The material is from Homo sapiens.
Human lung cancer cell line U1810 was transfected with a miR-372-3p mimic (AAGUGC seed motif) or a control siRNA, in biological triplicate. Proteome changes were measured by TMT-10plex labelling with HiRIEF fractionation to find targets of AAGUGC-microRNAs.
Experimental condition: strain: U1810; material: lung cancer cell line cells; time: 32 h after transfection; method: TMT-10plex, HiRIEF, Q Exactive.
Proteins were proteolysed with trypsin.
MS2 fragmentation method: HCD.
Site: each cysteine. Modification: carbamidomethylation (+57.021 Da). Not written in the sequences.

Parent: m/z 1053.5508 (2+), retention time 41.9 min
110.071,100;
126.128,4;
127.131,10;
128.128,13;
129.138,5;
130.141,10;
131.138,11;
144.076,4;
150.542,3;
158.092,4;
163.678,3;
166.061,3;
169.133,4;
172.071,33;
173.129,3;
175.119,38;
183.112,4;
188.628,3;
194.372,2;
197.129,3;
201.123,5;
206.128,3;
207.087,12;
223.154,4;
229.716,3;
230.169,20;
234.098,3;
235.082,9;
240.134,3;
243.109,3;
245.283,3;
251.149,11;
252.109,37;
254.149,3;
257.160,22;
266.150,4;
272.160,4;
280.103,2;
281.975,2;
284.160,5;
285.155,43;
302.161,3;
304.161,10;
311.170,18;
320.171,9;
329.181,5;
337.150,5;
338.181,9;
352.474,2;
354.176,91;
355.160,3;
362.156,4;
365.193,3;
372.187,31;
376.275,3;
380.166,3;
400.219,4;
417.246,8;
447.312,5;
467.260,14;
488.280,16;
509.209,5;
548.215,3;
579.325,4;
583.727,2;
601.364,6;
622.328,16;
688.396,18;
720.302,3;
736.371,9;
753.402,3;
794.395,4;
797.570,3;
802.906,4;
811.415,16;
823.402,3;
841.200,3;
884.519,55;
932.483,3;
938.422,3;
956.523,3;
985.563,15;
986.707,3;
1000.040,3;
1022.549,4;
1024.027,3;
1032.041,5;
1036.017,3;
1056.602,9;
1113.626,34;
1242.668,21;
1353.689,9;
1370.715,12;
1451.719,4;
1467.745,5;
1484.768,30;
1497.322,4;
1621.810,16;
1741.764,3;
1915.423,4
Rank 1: [Carbamyl]-GALSIHNQEGATPVSLALER (prob. 0.99)
PTMs: carbamylation on the N-terminus
Molecular formula: C89H148N28O31
Bond coverage: 17 of 19
Taxon: Homo sapiens
Stretches of unproven order: G1-A2, P13-V14
Fragment assignments: 110.071 = Imm-H, 144.076 = a2, 158.092 = y1-NH3, 169.133 = int(PV-CO), 172.071 = b2, 173.129 = int(LS-CO), 175.119 = y1, 183.112 = int(LS-H2O), 197.129 = int(PV), 201.123 = int(LS), 223.154 = int(IH-CO), 243.109 = int(NQ), 251.149 = int(IH), 252.109 = int(HN), 254.149 = int(ALS-H2O), 257.160 = a3, 266.150 = int(PVS-H2O), 272.160 = int(ALS), 284.160 = int(PVS), 285.155 = b3, 304.161 = y2, 320.171 = int(SIH-H2O), 338.181 = int(SIH), 354.176 = b4-H2O, 365.193 = int(IHN), 372.187 = b4, 380.166 = int(HNQ), 400.219 = y3-NH3, 417.246 = y3, 467.260 = b5-H2O, 488.280 = y4, 509.209 = int(HNQE), 601.364 = y5, 622.328 = b6, 688.396 = y6, 736.371 = b7, 802.906 = y15-NH3++, 811.415 = y15++, 884.519 = y8, 985.563 = y9, 1056.602 = y10, 1113.626 = y11, 1242.668 = y12, 1353.689 = y13-NH3, 1370.715 = y13, 1467.745 = y14-NH3, 1484.768 = y14, 1621.810 = y15